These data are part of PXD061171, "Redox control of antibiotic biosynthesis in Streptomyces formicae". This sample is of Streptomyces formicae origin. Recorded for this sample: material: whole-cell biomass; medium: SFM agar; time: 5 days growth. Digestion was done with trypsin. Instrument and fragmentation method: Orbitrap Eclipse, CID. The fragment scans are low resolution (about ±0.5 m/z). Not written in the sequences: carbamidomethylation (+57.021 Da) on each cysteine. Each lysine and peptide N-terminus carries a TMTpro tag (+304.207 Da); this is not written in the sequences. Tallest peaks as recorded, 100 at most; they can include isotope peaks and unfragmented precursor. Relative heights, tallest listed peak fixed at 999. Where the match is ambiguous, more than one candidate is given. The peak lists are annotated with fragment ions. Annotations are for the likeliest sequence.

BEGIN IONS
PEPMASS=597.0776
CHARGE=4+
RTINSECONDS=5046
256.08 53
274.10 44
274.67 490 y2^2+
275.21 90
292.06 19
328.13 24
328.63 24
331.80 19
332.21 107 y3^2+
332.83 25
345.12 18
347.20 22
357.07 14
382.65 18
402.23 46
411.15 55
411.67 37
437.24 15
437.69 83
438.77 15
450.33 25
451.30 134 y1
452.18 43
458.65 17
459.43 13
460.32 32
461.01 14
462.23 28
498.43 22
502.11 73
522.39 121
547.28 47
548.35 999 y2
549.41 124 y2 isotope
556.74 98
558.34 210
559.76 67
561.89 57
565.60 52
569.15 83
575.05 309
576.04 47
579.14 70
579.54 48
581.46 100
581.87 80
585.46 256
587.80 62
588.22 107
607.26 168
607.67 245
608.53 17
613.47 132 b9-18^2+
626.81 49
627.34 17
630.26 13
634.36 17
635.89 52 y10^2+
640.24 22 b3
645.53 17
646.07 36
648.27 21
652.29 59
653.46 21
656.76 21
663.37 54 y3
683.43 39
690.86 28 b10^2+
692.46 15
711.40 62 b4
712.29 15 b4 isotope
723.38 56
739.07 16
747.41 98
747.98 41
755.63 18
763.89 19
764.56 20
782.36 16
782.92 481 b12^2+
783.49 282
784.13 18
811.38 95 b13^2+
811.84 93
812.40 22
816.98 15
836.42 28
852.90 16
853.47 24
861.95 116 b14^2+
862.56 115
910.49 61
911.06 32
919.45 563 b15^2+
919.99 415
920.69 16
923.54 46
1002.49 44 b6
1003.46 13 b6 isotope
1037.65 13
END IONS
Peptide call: FMGAYQLAGHLAGTDPK (almost certain)
Modified residues: only the fixed ones; Calculated monoisotopic mass: 2384.2808 Da; Bond coverage: 10 of 16; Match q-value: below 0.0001; Source protein: Uncharacterized protein (KY5_6407c, A0A291QJ05); Residues: 177-193; Species: Streptomyces formicae; Precursor neutral mass: 2384.281 Da; Order not fixed by the main ion series: F1-G3, Y5-Q6, A8-H10, L11-A12